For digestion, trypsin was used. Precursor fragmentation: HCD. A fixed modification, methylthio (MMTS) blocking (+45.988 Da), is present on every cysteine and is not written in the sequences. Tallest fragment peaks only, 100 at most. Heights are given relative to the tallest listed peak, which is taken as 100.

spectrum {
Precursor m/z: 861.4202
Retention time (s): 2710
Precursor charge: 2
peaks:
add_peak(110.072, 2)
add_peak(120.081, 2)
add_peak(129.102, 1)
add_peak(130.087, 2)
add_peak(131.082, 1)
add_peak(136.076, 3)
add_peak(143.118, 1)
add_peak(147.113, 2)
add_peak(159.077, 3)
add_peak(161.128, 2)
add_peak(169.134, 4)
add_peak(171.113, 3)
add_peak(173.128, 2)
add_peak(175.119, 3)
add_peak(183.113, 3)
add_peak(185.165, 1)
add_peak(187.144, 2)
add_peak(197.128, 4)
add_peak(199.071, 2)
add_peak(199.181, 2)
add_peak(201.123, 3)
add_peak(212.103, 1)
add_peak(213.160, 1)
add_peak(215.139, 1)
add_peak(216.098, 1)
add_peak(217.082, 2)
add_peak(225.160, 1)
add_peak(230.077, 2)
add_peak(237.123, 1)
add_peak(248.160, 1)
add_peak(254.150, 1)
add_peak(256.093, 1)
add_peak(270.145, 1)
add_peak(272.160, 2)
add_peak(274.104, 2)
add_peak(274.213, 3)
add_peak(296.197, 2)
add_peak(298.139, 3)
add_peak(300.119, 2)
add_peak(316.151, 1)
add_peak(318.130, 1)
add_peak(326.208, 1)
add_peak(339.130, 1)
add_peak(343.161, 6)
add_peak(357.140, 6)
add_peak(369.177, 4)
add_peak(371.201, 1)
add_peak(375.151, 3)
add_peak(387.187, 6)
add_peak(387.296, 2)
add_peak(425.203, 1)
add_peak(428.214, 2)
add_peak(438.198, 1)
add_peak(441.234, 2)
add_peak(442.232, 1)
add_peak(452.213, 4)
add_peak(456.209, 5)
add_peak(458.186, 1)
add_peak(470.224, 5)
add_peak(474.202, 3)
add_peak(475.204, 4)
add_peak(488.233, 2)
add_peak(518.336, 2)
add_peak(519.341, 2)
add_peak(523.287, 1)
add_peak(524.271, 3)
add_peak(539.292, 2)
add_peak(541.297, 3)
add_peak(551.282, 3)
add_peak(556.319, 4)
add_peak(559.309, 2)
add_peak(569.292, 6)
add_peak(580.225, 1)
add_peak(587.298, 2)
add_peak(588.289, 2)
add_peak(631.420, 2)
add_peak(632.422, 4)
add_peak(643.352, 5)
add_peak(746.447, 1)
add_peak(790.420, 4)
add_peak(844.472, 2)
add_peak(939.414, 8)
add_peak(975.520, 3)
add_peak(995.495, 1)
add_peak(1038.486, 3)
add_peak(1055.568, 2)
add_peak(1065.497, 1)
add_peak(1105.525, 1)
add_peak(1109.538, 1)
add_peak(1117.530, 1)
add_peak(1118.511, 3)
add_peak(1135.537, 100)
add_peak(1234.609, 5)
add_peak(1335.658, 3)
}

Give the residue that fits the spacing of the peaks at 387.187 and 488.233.
The distance between the peaks is 101.046, which fits the residue mass of threonine (T), 101.048.

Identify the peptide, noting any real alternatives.
LGTDTVPVCFSPANVR
Assignment confidence: 99%
Competing matches: nothing close

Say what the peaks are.
  120.081 imm. F
  131.082 int(GT-CO)
  143.118 a2
  159.077 int(GT)
  169.134 int(VP-CO)
  171.113 b2
  173.128 int(TV-CO)
  175.119 y1
  183.113 int(TV-H2O)
  197.128 int(VP)
  199.071 int(TD-H2O)
  201.123 int(TV)
  217.082 int(TD)
  254.150 b3-H2O
  256.093 int(GTD-H2O)
  272.160 b3
  274.104 int(GTD)
  296.197 int(VPV)
  298.139 int(DTV-H2O)
  300.119 int(TDT-H2O)
  316.151 int(DTV)
  318.130 int(TDT)
  369.177 b4-H2O
  371.201 y3-NH3
  375.151 int(GTDT)
  387.187 b4
  470.224 b5-H2O
  488.233 b5
  539.292 y5-NH3
  556.319 y5
  559.309 a6
  569.292 b6-H2O
  580.225 int(PVCFS)
  587.298 b6
  643.352 y6
  790.420 y7
  939.414 y8
  1038.486 y9
  1117.530 y10-H2O
  1118.511 y10-NH3
  1135.537 y10
  1234.609 y11
  1335.658 y12